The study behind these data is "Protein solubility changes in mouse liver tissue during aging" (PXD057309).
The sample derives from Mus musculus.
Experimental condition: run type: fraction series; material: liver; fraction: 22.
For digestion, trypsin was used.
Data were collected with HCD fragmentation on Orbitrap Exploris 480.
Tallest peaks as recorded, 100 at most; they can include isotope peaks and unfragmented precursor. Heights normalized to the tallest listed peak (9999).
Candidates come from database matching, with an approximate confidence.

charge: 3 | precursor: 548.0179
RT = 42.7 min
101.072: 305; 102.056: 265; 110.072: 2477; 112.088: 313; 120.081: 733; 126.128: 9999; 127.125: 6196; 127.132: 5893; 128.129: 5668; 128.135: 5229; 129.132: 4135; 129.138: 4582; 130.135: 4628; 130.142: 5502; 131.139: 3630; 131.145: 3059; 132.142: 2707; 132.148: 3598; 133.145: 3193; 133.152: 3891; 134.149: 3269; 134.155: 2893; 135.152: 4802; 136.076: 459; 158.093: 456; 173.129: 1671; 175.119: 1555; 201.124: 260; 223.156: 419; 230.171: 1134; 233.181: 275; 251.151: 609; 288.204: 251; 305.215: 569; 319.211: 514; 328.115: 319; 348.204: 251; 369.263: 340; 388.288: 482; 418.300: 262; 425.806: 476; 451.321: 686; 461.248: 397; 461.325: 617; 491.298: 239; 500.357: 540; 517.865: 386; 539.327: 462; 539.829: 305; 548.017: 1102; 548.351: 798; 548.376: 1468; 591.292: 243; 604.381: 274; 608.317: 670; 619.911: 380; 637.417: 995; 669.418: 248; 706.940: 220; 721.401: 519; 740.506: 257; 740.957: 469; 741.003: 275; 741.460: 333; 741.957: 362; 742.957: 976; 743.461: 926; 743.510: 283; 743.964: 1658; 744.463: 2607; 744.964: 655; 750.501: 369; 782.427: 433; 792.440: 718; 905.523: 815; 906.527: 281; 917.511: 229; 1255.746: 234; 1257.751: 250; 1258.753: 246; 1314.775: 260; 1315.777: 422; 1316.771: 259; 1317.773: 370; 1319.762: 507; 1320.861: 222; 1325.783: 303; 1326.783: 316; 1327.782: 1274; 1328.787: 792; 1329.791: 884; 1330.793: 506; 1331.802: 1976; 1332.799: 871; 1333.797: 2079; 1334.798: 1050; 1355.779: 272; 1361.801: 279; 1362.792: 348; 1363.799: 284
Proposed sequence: [TMTpro]-K[TMTpro]IAIFGATGR
Assignment confidence: near certain
PTMs: a TMTpro tag on the N-terminus and a TMTpro tag on K1
Explained intensity: 71%
Bonds covered: 7 of 9
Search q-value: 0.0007
Protein: Flavin reductase (NADPH) (Blvrb, Q923D2)
Location: 5-14
Taxon: Mus musculus
Measured neutral mass: 1641.032 Da
Residues whose order the peaks leave open: A7-G9
Peaks accounted for:
R-17 immonium: 112.088
F immonium: 120.081
reporter ion: 126.128
reporter ion: 127.125
reporter ion: 127.132
reporter ion: 128.129
reporter ion: 128.135
reporter ion: 129.132
reporter ion: 129.138
reporter ion: 130.135
reporter ion: 130.142
reporter ion: 131.139
reporter ion: 131.145
reporter ion: 132.142
reporter ion: 132.148
reporter ion: 133.145
reporter ion: 133.152
reporter ion: 134.149
reporter ion: 134.155
reporter ion: 135.152
y1-17: 158.093
y1: 175.119
whole tag: 305.215
b1^2: 369.263
b2^2: 425.806
y5: 461.248
b3^2: 461.325
b4^2: 517.865
parent^3: 548.017
parent^3 iso1: 548.351
y6-17: 591.292
y6: 608.317
b6^2: 619.911
y7: 721.401
y8: 792.440
y9: 905.523
y9 iso1: 906.527